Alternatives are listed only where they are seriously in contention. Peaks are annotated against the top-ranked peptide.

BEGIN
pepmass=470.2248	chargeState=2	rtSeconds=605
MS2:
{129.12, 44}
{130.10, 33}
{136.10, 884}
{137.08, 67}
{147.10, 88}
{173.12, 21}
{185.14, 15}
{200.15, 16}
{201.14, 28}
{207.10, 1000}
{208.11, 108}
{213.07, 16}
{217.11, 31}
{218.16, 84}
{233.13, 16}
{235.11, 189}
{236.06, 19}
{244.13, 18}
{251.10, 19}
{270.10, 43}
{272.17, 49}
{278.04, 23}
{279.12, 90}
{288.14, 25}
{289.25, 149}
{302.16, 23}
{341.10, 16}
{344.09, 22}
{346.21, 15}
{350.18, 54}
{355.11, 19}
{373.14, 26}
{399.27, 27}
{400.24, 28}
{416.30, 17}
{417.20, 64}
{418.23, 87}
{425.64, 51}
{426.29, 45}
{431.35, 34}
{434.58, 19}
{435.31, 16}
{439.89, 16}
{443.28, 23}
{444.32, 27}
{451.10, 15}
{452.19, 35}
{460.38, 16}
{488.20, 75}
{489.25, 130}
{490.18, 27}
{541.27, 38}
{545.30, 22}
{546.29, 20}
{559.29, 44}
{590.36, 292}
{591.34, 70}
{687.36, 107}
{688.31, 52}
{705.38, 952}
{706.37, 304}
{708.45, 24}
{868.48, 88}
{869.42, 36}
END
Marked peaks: 129.12 y1-H2O, 136.10 imm Y, 147.10 y1, 207.10 a2, 217.11 b2-H2O, 218.16 y2, 235.11 b2, 272.17 y3-NH3, 289.25 y3, 350.18 b3, 400.24 y4-H2O, 418.23 y4, 489.25 y5, 490.18 y5 13C, 590.36 y6, 591.34 y6 13C, 687.36 y7-H2O, 705.38 y7, 706.37 y7 13C, 868.48 y8, 869.42 y8 13C
Leading candidate: AYDTAEAAK - almost certain, 99%
Modifications: none
Calculated mass: 938.4345 Da
Precursor mass error: +0.6 ppm
Bond coverage: 8 of 8
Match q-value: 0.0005
From protein: Ketol-acid reductoisomerase (NADP(+)) (ilvC, B8I1T8)
Taxon: Ruminiclostridium cellulolyticum
Precursor neutral mass: 938.435 Da
Residues the ladder does not order: none

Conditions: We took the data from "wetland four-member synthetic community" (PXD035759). Sample conditions: organism: Ruminiclostridium cellulolyticum + Desulfovibrio vulgaris + Methanospirillum hungatei + Methanosaeta concilii; strain: H10 + Hildenborough + JF-1 + GP6; material: cells (quad-culture cell pellet); medium: modified VM medium with 10 g/L cellulose. The sample was digested using trypsin. Measured on LTQ Orbitrap Elite (HCD). Expect fragment mass errors of up to 0.5 m/z.